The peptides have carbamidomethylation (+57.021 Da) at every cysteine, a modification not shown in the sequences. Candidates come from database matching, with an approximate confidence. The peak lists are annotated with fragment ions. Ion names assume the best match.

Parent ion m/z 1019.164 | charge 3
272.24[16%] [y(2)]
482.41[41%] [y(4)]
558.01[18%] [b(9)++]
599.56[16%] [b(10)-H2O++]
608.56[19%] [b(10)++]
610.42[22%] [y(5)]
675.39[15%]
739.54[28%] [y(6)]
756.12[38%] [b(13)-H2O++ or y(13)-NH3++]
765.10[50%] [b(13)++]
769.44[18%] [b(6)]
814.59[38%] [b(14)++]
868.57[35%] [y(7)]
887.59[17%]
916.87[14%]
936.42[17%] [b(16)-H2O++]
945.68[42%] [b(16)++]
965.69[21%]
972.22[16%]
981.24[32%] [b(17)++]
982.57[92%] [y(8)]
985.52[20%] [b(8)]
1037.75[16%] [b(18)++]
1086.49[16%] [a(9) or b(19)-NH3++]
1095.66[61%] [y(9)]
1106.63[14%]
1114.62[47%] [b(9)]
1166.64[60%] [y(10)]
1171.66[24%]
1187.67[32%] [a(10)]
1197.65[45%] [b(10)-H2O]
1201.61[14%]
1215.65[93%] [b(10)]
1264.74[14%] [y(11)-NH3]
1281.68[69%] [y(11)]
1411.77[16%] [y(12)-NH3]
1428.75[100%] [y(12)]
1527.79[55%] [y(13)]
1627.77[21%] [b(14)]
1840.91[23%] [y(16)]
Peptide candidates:
1. IRHFSQSEETPSEVFDALNEEQPLPR, 0.99
Formula: C133H203N37O46; Matched intensity: 90%; Backbone bonds with an ion: 15 of 25; Protein match: Ral GTPase-activating protein subunit alpha-1 isoform X1 (RALGAPA1, A0ABM5FAN7); Position in protein: 814-839; Residues the ladder does not order: I1-Q6, S7-E8, P11-E13, P23-L24, P25-R26

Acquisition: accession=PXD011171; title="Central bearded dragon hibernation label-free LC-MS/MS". The biological source of the sample is Pogona vitticeps. The proteins underwent trypsin digestion. The instrument was Orbitrap Fusion Lumos. MS2 resolution: low (0.5 m/z tolerance).